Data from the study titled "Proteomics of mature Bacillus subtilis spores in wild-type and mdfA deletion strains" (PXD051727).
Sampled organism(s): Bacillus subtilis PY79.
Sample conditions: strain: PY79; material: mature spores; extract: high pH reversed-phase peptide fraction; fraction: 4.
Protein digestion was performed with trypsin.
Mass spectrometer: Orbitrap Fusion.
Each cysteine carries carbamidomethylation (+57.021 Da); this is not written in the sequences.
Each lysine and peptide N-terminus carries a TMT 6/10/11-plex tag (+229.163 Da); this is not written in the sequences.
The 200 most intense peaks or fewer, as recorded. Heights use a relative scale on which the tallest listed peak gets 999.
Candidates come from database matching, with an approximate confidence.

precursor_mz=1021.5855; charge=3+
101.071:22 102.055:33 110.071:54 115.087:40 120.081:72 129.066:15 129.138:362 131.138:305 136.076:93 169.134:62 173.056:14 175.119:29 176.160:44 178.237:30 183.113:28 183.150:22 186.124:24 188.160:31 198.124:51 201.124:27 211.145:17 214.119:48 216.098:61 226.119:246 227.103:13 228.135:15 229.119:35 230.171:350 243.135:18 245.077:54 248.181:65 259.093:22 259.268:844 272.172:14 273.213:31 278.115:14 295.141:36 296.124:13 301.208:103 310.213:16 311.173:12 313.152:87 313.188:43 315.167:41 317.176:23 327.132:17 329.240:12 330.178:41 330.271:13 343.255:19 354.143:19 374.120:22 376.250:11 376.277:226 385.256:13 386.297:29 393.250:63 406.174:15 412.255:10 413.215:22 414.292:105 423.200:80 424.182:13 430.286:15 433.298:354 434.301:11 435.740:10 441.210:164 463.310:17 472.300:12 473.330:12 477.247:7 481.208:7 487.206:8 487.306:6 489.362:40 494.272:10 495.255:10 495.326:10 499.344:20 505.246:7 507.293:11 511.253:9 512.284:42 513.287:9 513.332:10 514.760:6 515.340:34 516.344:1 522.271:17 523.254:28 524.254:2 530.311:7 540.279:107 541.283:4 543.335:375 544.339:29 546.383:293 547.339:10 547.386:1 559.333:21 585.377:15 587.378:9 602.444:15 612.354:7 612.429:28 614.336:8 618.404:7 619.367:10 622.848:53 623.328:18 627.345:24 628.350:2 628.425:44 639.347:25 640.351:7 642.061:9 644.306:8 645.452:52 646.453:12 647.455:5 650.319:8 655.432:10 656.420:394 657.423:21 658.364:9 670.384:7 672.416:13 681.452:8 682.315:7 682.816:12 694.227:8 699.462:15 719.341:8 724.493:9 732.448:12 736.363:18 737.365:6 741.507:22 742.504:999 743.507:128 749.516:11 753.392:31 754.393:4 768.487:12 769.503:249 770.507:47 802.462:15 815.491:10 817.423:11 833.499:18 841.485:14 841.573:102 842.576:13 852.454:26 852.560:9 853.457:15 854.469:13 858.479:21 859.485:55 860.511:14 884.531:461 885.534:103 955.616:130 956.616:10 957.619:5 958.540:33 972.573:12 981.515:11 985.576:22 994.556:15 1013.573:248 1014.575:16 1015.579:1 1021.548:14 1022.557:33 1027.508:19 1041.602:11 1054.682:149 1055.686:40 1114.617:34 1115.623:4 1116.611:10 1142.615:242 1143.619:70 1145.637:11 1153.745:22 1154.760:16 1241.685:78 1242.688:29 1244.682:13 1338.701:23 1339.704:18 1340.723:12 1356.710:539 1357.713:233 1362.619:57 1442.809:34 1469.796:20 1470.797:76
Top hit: AIEILDEEVDIPQSQVVNVPVIGK
Estimated confidence: 99%
Theoretical neutral mass: 3061.7317 Da
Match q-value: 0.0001
Neutral mass: 3061.735 Da
Residues whose order the peaks leave open: P12-Q15
Identified fragments: 376.28: y1 | 433.30: y2 | 546.38: y3 | 645.45: y4 | 742.50: y5 | 841.57: y6 | 955.62: y7 | 1054.68: y8 | 1153.75: y9 | 301.21: b1 | 414.29: b2 | 543.34: b3 | 656.42: b4 | 769.50: b5 | 884.53: b6 | 1013.57: b7 | 1142.62: b8 | 1241.69: b9 | 1356.71: b10 | 1469.80: b11 | 628.43: y4-NH3 | 1338.70: b10-H2O | 273.21: a1 | 386.30: a2 | 515.34: a3 | 741.51: a5 | 985.58: a7 | 1114.62: a8 | 183.15: int. IP-CO | 186.12: int. VN-CO | 198.12: int. PQ-CO | 201.12: int. LD-CO | 211.15: int. IP | 214.12: int. VN | 216.10: int. QS | 226.12: int. PQ | 228.14: int. QV | 229.12: int. LD | 243.14: int. IE | 245.08: int. DE | 259.09: int. EE | 295.14: int. PQS-H2O | 310.21: int. PVI | 311.17: int. NVP | 313.15: int. PQS | 313.19: int. VVN | 315.17: int. SQV | 374.12: int. DEE | 412.26: int. VVNV | 441.21: int. PQSQ | 487.21: int. LDEE | 540.28: int. PQSQV | 639.35: int. PQSQVV | 101.07: imm. Q | 102.06: imm. E | 230.17: tag ion | 129.14: reporter | 131.14: reporter | 434.30: y2 M+1 | 516.34: a3 M+1 | 541.28: int. PQSQV M+1 | 544.34: b3 M+1 | 547.39: y3 M+1 | 640.35: int. PQSQVV M+1 | 646.45: y4 M+1 | 647.46: y4 M+2 | 657.42: b4 M+1 | 743.51: y5 M+1 | 770.51: b5 M+1 | 842.58: y6 M+1 | 885.53: b6 M+1 | 956.62: y7 M+1 | 957.62: y7 M+2 | 1014.58: b7 M+1 | 1015.58: b7 M+2 | 1055.69: y8 M+1 | 1115.62: a8 M+1 | 1143.62: b8 M+1 | 1242.69: b9 M+1 | 1339.70: b10-H2O M+1 | 1357.71: b10 M+1